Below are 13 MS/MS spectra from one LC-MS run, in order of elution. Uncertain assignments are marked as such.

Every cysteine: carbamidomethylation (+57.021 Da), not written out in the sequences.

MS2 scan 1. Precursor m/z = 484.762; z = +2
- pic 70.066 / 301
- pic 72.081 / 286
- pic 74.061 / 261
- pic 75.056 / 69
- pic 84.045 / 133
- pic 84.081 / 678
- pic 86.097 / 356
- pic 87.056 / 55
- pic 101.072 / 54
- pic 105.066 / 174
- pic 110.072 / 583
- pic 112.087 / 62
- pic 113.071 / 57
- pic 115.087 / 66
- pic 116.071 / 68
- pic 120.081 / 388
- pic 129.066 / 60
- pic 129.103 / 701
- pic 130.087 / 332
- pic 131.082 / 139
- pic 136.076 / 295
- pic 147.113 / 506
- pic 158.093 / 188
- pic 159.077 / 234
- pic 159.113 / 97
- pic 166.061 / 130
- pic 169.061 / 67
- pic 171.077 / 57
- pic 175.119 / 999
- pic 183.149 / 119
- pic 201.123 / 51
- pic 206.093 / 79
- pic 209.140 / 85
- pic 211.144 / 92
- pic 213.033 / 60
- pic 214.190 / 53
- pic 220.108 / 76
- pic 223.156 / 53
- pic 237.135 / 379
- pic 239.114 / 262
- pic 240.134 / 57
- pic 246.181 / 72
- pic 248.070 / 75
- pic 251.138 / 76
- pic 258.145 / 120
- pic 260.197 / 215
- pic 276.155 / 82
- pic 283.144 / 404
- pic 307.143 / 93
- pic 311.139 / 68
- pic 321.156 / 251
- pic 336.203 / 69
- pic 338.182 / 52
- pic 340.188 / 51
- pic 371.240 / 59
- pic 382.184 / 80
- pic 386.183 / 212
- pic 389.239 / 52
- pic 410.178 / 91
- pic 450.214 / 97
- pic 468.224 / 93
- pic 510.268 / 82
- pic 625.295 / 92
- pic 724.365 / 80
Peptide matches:
1. TGNHIADLK [near certain, 99%]
Bond coverage: 4 of 8
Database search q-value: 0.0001
Ions assigned: 129.10 = y1-H2O, 84.08 = immonium K-NH3, 110.07 = immonium H, 147.11 = y1, 86.10 = immonium L/I, 130.09 = y1-NH3, 74.06 = a1, 159.08 = b2, 260.20 = y2, 131.08 = a2, 410.18 = b4, 382.18 = a4, 87.06 = immonium N, 340.19 = y6-NH3++

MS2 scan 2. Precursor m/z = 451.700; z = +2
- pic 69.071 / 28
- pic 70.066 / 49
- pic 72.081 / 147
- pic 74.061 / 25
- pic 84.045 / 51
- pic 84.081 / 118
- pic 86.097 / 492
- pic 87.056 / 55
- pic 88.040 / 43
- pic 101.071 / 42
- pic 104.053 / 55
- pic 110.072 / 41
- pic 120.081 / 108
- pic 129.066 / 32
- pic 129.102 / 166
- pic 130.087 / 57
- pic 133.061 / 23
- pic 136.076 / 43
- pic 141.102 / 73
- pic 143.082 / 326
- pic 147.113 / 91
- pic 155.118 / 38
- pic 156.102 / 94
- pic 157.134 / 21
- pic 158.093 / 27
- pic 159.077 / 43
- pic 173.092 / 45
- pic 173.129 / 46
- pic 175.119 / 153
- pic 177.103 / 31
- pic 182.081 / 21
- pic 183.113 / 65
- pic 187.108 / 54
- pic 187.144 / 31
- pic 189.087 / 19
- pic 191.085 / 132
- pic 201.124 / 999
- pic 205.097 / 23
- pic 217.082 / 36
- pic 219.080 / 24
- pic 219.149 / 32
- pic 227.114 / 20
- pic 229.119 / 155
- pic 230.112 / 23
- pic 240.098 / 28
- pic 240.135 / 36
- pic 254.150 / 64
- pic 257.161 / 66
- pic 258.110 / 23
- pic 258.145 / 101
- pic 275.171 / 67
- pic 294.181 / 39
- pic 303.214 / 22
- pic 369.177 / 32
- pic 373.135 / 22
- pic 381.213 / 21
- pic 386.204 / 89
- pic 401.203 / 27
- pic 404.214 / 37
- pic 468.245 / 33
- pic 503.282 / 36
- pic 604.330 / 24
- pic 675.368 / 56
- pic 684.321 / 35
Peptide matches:
1. SMSESSFK [very likely, 90%]
Bond coverage: 5 of 7
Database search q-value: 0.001
Ions assigned: 129.10 = y1-H2O, 191.09 = a2, 84.08 = immonium K-NH3, 120.08 = immonium F, 147.11 = y1, 130.09 = y1-NH3, 104.05 = immonium M, 84.05 = immonium E-H2O, 294.18 = y2, 684.32 = y6, 468.25 = y4, 219.08 = b2, 381.21 = y3

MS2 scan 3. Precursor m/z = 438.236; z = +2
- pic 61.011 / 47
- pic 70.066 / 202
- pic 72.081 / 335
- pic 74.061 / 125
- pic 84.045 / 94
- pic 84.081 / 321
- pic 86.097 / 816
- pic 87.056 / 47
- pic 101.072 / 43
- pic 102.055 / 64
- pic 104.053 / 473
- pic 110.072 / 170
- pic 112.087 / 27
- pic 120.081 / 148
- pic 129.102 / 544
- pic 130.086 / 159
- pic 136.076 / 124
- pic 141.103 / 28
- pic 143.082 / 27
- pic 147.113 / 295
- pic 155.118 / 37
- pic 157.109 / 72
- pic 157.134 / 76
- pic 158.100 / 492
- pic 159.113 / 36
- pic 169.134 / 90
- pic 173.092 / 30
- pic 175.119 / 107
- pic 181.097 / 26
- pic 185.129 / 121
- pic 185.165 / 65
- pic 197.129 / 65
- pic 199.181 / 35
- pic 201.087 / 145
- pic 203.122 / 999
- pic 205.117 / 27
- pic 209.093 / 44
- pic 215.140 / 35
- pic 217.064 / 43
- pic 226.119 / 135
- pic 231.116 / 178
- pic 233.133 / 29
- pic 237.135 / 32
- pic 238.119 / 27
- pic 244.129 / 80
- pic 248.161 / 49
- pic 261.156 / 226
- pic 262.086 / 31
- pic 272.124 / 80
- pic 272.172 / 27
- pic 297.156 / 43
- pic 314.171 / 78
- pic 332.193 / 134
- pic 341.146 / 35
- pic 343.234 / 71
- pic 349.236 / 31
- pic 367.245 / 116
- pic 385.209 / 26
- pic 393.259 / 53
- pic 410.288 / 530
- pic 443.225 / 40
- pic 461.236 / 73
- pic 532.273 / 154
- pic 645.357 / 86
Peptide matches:
1. MVIAEANK [near certain, 99%]
Bond coverage: 6 of 7
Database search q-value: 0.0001
Ions assigned: 203.12 = a2, 86.10 = immonium L/I, 129.10 = y1-H2O, 104.05 = immonium M, 72.08 = immonium V, 84.08 = immonium K-NH3, 147.11 = y1, 261.16 = y2, 231.12 = b2, 130.09 = y1-NH3, 532.27 = y5, 201.09 = int AE, 332.19 = y3, 185.13 = int IA, 84.05 = immonium E-H2O, 645.36 = y6, 244.13 = y2-NH3, 272.12 = int AEA, 314.17 = int IAE, 157.13 = int IA-CO, 461.24 = y4, 102.06 = immonium E, 87.06 = immonium N, 443.23 = y4-H2O, 173.09 = int AE-CO, 385.21 = int IAEA

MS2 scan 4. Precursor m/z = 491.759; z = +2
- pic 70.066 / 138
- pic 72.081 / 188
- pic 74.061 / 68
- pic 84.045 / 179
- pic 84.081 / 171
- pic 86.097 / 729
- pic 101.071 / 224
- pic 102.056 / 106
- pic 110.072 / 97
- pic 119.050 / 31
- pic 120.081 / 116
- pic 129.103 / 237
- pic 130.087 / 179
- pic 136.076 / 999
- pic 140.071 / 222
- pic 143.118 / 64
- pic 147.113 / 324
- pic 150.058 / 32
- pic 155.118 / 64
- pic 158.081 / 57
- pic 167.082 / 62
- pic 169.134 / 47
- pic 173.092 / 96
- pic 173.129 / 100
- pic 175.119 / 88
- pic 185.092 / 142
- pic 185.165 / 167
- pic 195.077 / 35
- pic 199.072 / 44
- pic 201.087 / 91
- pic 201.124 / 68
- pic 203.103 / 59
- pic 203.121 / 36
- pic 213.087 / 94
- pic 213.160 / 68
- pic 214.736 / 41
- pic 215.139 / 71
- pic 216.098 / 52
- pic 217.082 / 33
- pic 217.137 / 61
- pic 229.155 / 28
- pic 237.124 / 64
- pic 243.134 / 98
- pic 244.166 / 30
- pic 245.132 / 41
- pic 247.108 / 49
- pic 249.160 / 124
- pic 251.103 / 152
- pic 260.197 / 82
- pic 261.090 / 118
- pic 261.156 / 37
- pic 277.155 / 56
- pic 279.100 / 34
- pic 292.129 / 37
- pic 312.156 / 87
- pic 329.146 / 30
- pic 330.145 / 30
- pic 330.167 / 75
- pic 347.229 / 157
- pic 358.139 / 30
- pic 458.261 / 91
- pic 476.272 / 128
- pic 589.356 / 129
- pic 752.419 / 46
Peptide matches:
1. ETYLESIK [near certain, 99%]
Bond coverage: 6 of 7
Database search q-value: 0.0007
Ions assigned: 136.08 = immonium Y, 86.10 = immonium L/I, 147.11 = y1, 129.10 = y1-H2O, 84.05 = immonium E-H2O, 130.09 = y1-NH3, 84.08 = immonium K-NH3, 347.23 = y3, 589.36 = y5, 476.27 = y4, 249.16 = int YL-CO, 102.06 = a1, 173.13 = int SI-CO, 243.13 = int LE, 213.09 = b2-H2O, 458.26 = y4-H2O, 312.16 = int LES-H2O, 260.20 = y2, 330.17 = int LES, 215.14 = int LE-CO, 74.06 = immonium T, 201.12 = int SI, 203.10 = a2, 277.16 = int YL, 752.42 = y6, 199.07 = int ES-H2O, 217.08 = int ES

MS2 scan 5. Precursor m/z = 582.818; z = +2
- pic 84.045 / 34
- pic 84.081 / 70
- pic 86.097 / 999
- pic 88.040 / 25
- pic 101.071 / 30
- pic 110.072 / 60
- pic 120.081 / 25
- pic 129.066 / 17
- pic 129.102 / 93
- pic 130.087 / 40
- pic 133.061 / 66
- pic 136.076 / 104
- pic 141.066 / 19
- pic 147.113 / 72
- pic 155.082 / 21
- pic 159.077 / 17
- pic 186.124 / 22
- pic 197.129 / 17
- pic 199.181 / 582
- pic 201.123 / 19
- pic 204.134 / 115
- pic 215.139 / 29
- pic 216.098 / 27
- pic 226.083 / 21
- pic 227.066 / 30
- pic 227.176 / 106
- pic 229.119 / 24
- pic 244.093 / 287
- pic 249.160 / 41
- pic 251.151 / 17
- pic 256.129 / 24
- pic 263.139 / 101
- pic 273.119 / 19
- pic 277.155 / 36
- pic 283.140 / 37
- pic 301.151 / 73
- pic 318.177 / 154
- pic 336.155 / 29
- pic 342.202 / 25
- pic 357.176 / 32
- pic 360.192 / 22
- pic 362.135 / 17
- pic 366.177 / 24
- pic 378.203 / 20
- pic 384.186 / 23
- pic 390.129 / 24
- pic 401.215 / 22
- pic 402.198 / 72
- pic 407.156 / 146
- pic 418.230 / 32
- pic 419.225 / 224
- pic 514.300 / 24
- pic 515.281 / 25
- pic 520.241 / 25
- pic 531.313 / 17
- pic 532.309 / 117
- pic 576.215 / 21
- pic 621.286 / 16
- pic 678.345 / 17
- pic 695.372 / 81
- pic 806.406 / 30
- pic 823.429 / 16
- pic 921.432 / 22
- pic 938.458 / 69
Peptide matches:
1. LIDQYLTNGK [near certain, 99%]
Bond coverage: 8 of 9
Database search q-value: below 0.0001
Ions assigned: 86.10 = immonium L/I, 199.18 = a2, 244.09 = int DQ, 419.23 = y4, 318.18 = y3, 407.16 = int DQY, 532.31 = y5, 204.13 = y2, 227.18 = b2, 136.08 = immonium Y, 129.10 = y1-H2O, 695.37 = y6, 301.15 = y3-NH3, 402.20 = y4-NH3, 147.11 = y1, 84.08 = immonium K-NH3, 938.46 = y8, 249.16 = int YL-CO, 130.09 = y1-NH3, 277.16 = int YL, 84.05 = immonium Q-NH3, 357.18 = int IDQ, 101.07 = immonium Q, 806.41 = y7-NH3, 215.14 = int LT, 216.10 = int TN, 515.28 = y5-NH3, 342.20 = b3, 520.24 = int IDQY, 88.04 = immonium D, 514.30 = y5-H2O, 229.12 = int ID, 186.12 = y2-H2O, 401.22 = y4-H2O, 360.19 = int YLT-H2O, 921.43 = y8-NH3, 378.20 = int YLT, 201.12 = int ID-CO, 273.12 = int TNG, 197.13 = int LT-H2O, 678.35 = y6-NH3, 823.43 = y7

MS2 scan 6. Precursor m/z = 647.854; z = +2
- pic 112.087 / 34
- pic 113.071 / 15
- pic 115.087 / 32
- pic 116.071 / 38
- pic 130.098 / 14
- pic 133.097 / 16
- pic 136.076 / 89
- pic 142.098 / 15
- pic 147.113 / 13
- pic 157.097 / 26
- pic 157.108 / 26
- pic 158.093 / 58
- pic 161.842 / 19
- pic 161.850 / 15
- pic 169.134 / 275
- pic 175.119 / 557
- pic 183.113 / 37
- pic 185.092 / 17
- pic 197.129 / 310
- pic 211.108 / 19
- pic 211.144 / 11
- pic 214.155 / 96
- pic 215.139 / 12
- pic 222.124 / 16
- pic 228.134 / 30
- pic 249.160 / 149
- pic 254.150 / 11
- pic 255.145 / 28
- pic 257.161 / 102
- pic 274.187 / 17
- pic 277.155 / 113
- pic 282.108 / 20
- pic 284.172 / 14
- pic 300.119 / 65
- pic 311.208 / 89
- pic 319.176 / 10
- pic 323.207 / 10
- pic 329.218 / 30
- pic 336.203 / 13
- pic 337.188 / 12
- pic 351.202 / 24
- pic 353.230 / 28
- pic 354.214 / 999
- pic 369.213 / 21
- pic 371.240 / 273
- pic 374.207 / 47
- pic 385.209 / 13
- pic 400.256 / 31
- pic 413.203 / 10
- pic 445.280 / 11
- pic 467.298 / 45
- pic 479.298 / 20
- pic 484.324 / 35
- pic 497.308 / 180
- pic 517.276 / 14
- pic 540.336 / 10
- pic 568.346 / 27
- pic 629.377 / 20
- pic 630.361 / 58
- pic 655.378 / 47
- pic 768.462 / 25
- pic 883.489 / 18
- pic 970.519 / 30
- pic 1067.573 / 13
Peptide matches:
1. LNPSDLSAPPGVK [very likely, 90%]
Bond coverage: 9 of 12
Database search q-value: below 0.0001
Ions assigned: 497.31 = y5, 655.38 = y7, 400.26 = y4, 228.13 = b2, 970.52 = y10, 568.35 = y6, 768.46 = y8, 211.11 = b2-NH3, 883.49 = y9, 1067.57 = y11, 147.11 = y1

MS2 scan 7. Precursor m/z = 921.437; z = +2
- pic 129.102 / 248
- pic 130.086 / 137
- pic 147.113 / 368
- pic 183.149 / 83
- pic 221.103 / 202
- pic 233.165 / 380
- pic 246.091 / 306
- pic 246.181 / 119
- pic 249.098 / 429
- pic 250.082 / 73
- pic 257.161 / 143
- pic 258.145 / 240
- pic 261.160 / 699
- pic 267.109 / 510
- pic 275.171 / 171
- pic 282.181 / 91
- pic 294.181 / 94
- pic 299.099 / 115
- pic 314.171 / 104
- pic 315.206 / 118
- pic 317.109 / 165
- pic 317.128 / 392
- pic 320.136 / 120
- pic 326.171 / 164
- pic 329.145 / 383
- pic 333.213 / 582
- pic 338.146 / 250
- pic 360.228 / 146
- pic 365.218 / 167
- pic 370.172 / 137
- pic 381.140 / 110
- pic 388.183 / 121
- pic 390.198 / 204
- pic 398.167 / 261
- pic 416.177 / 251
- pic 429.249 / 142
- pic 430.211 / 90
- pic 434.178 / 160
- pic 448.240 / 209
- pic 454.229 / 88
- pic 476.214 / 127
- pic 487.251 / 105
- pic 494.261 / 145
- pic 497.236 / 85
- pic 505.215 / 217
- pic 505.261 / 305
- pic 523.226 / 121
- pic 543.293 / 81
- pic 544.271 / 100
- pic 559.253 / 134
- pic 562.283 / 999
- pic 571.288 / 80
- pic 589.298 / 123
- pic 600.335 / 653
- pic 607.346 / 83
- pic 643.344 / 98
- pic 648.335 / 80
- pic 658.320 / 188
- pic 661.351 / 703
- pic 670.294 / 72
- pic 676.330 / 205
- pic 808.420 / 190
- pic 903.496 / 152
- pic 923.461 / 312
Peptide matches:
1. EHANAFTELNDPIDQK [near certain, 99%]
Bond coverage: 8 of 15
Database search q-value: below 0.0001
Ions assigned: 600.34 = y5, 267.11 = b2, 249.10 = b2-H2O, 147.11 = y1, 338.15 = b3, 129.10 = y1-H2O, 258.15 = y2-NH3, 505.22 = b5-H2O, 390.20 = y3, 275.17 = y2, 326.17 = int DPI, 434.18 = b4-H2O, 257.16 = y2-H2O, 130.09 = y1-NH3, 523.23 = b5, 320.14 = b3-H2O, 454.23 = int PIDQ, 670.29 = b6

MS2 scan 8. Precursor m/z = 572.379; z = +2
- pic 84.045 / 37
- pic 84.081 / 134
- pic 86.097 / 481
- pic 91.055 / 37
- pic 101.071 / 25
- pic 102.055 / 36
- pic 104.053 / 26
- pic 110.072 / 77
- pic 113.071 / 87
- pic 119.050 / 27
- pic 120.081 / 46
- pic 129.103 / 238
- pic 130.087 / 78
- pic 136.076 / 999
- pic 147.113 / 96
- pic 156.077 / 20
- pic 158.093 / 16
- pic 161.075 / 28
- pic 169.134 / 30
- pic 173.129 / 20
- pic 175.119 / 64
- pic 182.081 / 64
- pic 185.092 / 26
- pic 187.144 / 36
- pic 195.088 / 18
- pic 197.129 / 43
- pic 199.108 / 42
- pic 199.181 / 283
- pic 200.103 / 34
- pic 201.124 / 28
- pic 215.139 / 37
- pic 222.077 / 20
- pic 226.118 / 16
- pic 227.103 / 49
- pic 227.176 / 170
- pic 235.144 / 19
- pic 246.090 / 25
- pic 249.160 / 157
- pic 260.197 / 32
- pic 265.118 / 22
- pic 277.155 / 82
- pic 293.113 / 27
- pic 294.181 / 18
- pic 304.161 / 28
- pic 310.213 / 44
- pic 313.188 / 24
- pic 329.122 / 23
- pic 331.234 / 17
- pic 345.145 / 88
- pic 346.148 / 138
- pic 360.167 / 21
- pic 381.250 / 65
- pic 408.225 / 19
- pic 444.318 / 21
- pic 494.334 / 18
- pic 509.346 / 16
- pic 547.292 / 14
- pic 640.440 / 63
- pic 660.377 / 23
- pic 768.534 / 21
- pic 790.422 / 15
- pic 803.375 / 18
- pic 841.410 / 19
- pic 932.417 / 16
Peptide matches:
1. LYVKPVLALK [near certain, 99%]
Bond coverage: 7 of 9
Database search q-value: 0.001
Ions assigned: 136.08 = immonium Y, 86.10 = immonium L/I, 129.10 = y1-H2O, 249.16 = a2, 84.08 = immonium K-NH3, 147.11 = y1, 277.16 = b2, 130.09 = y1-NH3, 381.25 = int PVLA, 640.44 = y6, 310.21 = int PVL, 197.13 = int PV, 260.20 = y2, 169.13 = int PV-CO, 444.32 = y4, 768.53 = y7, 494.33 = int PVLAL, 331.23 = y3

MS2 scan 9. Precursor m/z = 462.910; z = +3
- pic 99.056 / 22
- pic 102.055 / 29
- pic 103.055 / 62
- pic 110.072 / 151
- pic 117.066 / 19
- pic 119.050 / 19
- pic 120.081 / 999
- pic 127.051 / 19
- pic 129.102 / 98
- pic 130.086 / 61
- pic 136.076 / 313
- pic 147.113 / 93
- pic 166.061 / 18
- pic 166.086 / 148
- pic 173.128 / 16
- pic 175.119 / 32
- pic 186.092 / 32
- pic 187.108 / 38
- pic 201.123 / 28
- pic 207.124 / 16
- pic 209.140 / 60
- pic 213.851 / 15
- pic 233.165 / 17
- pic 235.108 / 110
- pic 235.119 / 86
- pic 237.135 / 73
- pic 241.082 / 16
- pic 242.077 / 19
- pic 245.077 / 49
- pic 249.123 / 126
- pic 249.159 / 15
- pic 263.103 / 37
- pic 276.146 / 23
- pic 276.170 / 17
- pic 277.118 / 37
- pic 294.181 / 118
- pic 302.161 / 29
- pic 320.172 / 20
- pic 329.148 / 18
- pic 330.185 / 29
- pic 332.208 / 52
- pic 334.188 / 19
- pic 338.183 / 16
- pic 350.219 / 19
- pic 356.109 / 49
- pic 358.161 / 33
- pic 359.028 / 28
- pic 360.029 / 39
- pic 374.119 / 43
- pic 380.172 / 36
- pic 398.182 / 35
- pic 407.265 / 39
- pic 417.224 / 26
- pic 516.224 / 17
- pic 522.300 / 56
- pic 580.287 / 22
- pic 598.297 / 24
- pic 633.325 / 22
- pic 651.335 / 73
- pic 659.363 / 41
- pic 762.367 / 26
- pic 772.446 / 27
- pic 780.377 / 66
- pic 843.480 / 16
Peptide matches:
1. GSDVNAALHYLAR [very likely, 90%]
Bond coverage: 5 of 12
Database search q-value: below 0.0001
Ions assigned: 136.08 = immonium Y, 110.07 = immonium H, 522.30 = y4, 659.36 = y5, 175.12 = y1, 330.19 = y5++, 772.45 = y6, 598.30 = b12-NH3++, 242.08 = b3-H2O, 127.05 = b2-H2O, 117.07 = a2, 843.48 = y7

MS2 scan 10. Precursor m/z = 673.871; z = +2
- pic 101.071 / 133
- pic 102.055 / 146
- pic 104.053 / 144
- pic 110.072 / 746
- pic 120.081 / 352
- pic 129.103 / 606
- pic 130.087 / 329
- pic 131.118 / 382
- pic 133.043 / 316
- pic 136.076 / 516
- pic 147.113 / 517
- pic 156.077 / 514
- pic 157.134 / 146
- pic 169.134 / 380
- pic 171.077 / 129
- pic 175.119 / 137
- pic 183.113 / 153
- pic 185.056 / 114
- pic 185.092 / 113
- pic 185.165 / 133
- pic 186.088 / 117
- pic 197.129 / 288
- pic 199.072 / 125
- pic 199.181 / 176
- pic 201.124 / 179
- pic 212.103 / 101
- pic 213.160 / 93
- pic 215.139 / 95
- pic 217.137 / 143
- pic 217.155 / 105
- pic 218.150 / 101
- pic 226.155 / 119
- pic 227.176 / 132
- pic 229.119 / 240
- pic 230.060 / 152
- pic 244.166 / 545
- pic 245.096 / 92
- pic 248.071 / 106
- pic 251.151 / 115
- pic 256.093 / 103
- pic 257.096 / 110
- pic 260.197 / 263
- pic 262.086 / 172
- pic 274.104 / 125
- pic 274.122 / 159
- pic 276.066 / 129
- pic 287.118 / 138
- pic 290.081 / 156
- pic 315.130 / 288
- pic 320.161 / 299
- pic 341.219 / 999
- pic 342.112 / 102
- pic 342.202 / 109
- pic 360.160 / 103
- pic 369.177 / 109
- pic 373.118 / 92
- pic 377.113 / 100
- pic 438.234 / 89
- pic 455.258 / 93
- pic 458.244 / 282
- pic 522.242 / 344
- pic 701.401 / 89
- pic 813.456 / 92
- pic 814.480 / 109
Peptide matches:
1. QTM(ox)QQLVEIIK [toss-up, 60%]
Ions assigned: 129.10 = y1-H2O, 147.11 = y1, 130.09 = y1-NH3, 260.20 = y2, 102.06 = immonium E, 104.05 = immonium M, 101.07 = a1, 212.10 = b2-H2O

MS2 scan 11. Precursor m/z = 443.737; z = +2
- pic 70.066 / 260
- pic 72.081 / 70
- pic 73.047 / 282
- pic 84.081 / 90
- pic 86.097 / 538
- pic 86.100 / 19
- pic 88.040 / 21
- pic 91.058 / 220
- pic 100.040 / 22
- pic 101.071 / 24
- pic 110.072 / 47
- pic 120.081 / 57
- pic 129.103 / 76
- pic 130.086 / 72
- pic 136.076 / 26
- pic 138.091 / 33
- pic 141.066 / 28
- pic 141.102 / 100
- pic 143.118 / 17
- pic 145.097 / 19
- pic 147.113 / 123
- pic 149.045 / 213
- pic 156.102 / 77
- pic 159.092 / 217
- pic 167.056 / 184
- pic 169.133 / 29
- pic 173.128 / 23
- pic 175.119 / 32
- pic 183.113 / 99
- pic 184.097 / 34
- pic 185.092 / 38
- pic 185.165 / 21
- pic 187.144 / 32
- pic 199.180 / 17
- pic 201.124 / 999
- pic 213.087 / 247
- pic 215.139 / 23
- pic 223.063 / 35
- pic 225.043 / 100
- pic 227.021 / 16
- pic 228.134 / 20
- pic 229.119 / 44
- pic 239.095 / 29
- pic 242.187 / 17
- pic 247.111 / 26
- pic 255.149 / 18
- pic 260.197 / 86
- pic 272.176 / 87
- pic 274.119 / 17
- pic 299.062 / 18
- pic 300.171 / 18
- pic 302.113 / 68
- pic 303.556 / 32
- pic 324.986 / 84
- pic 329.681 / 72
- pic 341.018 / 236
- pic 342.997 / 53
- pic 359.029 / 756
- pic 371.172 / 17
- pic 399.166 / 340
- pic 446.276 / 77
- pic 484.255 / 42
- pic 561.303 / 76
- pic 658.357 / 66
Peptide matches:
1. DLPDWIK [near certain, 98%]
Bond coverage: 5 of 6
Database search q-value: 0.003
Ions assigned: 201.12 = a2, 86.10 = immonium L/I, 399.17 = int PDW, 70.07 = immonium P, 159.09 = immonium W, 147.11 = y1, 84.08 = immonium K-NH3, 260.20 = y2, 446.28 = y3, 129.10 = y1-H2O, 561.30 = y4, 130.09 = y1-NH3, 329.68 = y5++, 658.36 = y5, 229.12 = b2, 88.04 = a1, 242.19 = y2-H2O

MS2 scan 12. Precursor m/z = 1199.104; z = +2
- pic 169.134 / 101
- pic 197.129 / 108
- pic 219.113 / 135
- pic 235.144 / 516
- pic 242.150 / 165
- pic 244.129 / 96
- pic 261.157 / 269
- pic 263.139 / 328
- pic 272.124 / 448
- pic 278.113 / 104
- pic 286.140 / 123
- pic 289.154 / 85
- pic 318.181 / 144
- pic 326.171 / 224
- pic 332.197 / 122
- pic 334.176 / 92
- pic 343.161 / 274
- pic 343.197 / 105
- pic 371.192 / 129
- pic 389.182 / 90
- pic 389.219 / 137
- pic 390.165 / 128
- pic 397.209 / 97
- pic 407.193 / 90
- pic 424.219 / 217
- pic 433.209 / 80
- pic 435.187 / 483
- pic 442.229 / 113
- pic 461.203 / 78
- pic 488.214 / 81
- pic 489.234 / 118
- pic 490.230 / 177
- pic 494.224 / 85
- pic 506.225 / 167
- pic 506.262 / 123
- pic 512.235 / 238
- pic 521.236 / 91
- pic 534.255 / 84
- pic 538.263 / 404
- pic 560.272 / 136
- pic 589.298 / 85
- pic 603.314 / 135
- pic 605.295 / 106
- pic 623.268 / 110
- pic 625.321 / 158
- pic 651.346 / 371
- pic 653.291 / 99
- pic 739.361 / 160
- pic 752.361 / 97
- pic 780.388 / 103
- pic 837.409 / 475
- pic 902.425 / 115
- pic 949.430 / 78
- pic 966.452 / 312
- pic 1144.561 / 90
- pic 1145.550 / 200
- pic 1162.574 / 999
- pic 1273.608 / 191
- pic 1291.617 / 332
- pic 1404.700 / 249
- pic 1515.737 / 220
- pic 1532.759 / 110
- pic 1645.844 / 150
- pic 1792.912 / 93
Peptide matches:
1. YVGDVAFLQIEPVEGELNYNK [near certain, 99%]
Bond coverage: 16 of 20
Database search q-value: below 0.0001
Ions assigned: 1162.57 = y10, 235.14 = a2, 435.19 = b4, 837.41 = y7, 272.12 = int VGD, 538.26 = y4, 651.35 = y5, 1291.62 = y11, 263.14 = b2, 966.45 = y8, 343.16 = int GDVA, 261.16 = y2, 1404.70 = y12, 512.24 = int PVEGE, 326.17 = int EPV, 1515.74 = y13-NH3, 424.22 = y3, 1145.55 = y10-NH3, 1273.61 = y11-H2O, 242.15 = int LQ, 625.32 = int PVEGEL, 1645.84 = y14, 318.18 = int VAF, 389.22 = int FLQ, 219.11 = int AF, 371.19 = int QIE, 286.14 = int DVA, 506.26 = a5, 332.20 = int AFL, 1532.76 = y13, 197.13 = int PV, 605.30 = b6, 278.11 = int NY, 780.39 = y6, 169.13 = int PV-CO, 752.36 = b7, 244.13 = y2-NH3, 1792.91 = y15, 521.24 = y4-NH3, 407.19 = y3-NH3, 1144.56 = y10-H2O, 534.26 = b5, 433.21 = int DVAF, 949.43 = y8-NH3

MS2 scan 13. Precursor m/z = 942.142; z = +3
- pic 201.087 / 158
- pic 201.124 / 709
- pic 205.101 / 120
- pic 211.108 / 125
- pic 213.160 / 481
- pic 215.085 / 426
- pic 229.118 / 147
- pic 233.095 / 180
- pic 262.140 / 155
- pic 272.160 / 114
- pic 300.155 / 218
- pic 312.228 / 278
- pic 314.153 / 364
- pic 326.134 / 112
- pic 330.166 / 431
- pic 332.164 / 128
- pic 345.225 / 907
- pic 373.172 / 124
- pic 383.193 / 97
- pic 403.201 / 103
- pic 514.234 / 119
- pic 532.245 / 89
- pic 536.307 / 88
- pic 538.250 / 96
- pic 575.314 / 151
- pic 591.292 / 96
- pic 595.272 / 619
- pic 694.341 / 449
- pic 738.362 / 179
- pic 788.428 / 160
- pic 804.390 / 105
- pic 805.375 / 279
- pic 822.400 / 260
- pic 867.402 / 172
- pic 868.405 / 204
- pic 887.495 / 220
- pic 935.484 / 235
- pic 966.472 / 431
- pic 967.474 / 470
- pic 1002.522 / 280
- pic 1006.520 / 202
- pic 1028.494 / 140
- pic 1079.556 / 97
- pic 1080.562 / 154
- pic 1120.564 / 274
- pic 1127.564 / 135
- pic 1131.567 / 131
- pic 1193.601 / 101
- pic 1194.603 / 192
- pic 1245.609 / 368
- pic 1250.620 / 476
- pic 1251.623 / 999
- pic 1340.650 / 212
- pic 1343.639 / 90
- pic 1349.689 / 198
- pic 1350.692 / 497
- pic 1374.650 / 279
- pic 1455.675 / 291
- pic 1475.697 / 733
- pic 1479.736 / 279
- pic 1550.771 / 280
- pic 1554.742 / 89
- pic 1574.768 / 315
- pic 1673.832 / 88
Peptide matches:
1. KEEIVGSIENDEIQLVDDYVEFIK [toss-up, 60%]
Ions assigned: 1350.69 = y11-H2O, 1028.49 = y8, 1127.56 = y9, 1343.64 = b12, 536.31 = y4
Another precursor seems to contribute: MTVAEVGNIVEFMDGLR/2 at m/z 940.97, with 233.10 = b2, 332.16 = b3, 345.23 = y3, 403.20 = b4, 532.25 = b5, 591.29 = y5, 738.36 = y6, 867.40 = y7, 966.47 = y8, 1079.56 = y9, 1193.60 = y10, 1250.62 = y11, 1349.69 = y12

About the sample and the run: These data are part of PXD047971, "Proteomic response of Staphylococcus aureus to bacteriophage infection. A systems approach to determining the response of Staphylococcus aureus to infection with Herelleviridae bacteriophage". This sample is of Staphylococcus aureus origin. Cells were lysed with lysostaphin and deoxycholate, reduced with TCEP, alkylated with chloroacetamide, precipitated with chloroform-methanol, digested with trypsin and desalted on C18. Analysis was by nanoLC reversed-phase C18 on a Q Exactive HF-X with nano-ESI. Proteins were cut into peptides with trypsin.